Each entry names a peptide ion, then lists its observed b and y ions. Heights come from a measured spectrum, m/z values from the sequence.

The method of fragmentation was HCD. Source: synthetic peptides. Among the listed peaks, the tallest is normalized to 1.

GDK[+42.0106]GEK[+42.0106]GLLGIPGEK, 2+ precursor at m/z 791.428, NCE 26
[147.113,0.020](y(1)) [276.155,0.010](y(2)) [333.177,0.030](y(3)) [343.161,0.110](b(3)) [400.183,0.030](b(4)) [430.230,1.000](y(4)) [529.225,0.040](b(5)) [543.314,0.030](y(5)) [600.335,0.170](y(6)) [699.331,0.070](b(6))
[705.404,0.100](y(13)^2) [713.419,0.100](y(7)) [756.352,0.020](b(7)) [826.503,0.030](y(8)) [869.436,0.060](b(8)) [883.525,0.190](y(9)) [982.520,0.060](b(9)) [1039.542,0.060](b(10)) [1053.630,0.100](y(10)) [1152.626,0.150](b(11))
[1182.673,0.030](y(11)) [1239.694,0.140](y(12))

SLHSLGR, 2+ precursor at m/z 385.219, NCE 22
[175.119,0.020](y(1)) [201.123,0.050](b(2)) [232.140,0.020](y(2)) [285.161,1.000](y(5)^2) [338.182,0.120](b(3)) [341.703,0.070](y(6)^2) [345.224,0.050](y(3)) [425.214,0.020](b(4)) [432.257,0.340](y(4)) [569.315,0.280](y(5))

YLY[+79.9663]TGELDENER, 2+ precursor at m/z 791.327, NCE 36
[175.119,0.340](y(1)) [277.155,0.550](b(2)) [304.162,0.080](y(2)) [418.204,0.200](y(3)) [520.184,0.360](b(3)) [547.247,0.680](y(4)) [621.232,0.030](b(4)) [662.274,0.390](y(5)) [775.358,0.480](y(6)) [904.401,0.210](y(7))
[961.422,0.950](y(8)) [1062.470,1.000](y(9)) [1305.500,0.620](y(10)) [1418.583,0.030](y(11))

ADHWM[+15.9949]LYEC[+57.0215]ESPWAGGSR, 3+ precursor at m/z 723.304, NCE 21
[175.119,0.080](y(1)) [262.151,0.010](y(2)) [317.159,0.020](y(6)^2) [319.172,0.040](y(3)) [324.130,0.020](b(3)) [365.685,0.720](y(7)^2) [376.194,0.230](y(4)) [409.201,0.240](y(8)^2) [447.231,0.220](y(5)) [467.200,0.040](b(7)^2)
[531.721,0.110](b(8)^2) [553.738,0.100](y(10)^2) [611.736,0.090](b(9)^2) [618.259,0.040](y(11)^2) [633.310,0.130](y(6)) [657.245,0.060](b(5)) [676.258,0.210](b(10)^2) [699.791,0.030](y(12)^2) [719.774,0.310](b(11)^2) [730.363,1.000](y(7))
[768.300,0.040](b(12)^2) [770.329,0.130](b(6)) [817.395,0.320](y(8)) [861.340,0.040](b(13)^2) [896.858,0.060](b(14)^2) [933.392,0.160](b(7)) [946.438,0.110](y(9)) [1062.435,0.190](b(8)) [1106.468,0.070](y(10)) [1222.466,0.030](b(9))
[1235.511,0.030](y(11)) [1351.508,0.080](b(10)) [1438.540,0.130](b(11))

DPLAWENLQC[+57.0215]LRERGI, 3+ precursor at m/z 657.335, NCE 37
[132.102,0.020](y(1)) [189.123,0.010](y(2)) [213.087,0.300](b(2)) [326.171,0.300](b(3)) [345.224,0.050](y(3)) [397.208,0.160](b(4)) [452.245,0.020](y(7)^2) [474.267,0.040](y(4)) [516.274,0.040](y(8)^2) [572.816,0.050](y(9)^2)
[629.838,0.260](y(10)^2) [694.359,0.360](y(11)^2) [787.399,0.860](y(12)^2) [822.917,1.000](y(13)^2) [879.459,0.270](y(14)^2)

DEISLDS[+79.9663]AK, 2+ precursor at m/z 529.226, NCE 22
[147.113,0.170](y(1)) [218.150,0.060](y(2)) [245.077,0.810](b(2)) [358.161,0.210](b(3)) [385.148,0.040](y(3)) [407.191,0.140](y(7)^2) [445.193,0.070](b(4)) [500.175,0.090](y(4)) [613.259,0.130](y(5)) [700.291,1.000](y(6))
[813.375,0.540](y(7))

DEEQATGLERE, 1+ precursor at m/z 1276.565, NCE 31
[245.077,0.030](b(2)) [304.162,0.310](y(2)) [374.119,0.070](b(3)) [433.204,0.030](y(3)) [502.178,0.080](b(4)) [546.288,0.030](y(4)) [573.215,0.080](b(5)) [603.310,0.090](y(5)) [674.263,0.070](b(6)) [704.357,0.070](y(6))
[731.284,0.050](b(7)) [775.394,0.060](y(7)) [844.368,0.060](b(8)) [903.453,0.420](y(8)) [1032.496,0.380](y(9)) [1129.512,0.190](b(10)) [1161.538,1.000](y(10))

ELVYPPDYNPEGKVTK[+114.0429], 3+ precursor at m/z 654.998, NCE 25
[243.134,0.140](b(2)) [261.156,0.030](y(1)) [342.202,0.110](b(3)) [362.203,0.040](y(2)) [436.745,0.110](y(7)^2) [461.272,0.010](y(3)) [493.767,0.010](y(8)^2) [505.266,0.030](b(4)) [602.318,0.020](b(5)) [646.388,0.040](y(5))
[681.338,0.070](y(11)^2) [729.865,1.000](y(12)^2) [801.396,0.010](b(14)^2) [811.396,0.210](y(13)^2) [814.398,0.020](b(7)) [860.931,0.030](y(14)^2) [872.484,0.130](y(7)) [977.461,0.020](b(8)) [986.527,0.010](y(8)) [1091.504,0.020](b(9))
[1361.670,0.020](y(11))

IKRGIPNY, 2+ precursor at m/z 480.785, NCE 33
[182.081,0.410](y(1)) [242.186,0.010](b(2)) [284.700,0.040](b(5)^2) [296.124,0.150](y(2)) [333.227,0.170](b(6)^2) [390.248,0.240](b(7)^2) [393.177,0.430](y(3)) [398.287,0.040](b(3)) [424.243,0.030](y(7)^2) [455.309,0.160](b(4))
[568.393,1.000](b(5)) [665.446,0.140](b(6)) [719.383,0.100](y(6)) [779.489,0.420](b(7)) [847.478,0.150](y(7))

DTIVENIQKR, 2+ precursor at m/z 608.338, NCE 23
[175.119,0.100](y(1)) [217.082,0.220](b(2)) [303.214,0.090](y(2)) [330.166,0.470](b(3)) [394.225,0.030](y(6)^2) [429.234,0.280](b(4)) [431.272,0.130](y(3)) [443.759,0.500](y(7)^2) [500.301,0.690](y(8)^2) [544.357,0.120](y(4))
[550.825,0.610](y(9)^2) [558.277,0.130](b(5)) [658.399,0.410](y(5)) [672.320,0.060](b(6)) [785.404,0.090](b(7)) [787.442,1.000](y(6)) [886.510,0.940](y(7)) [913.463,0.040](b(8)) [999.595,0.130](y(8))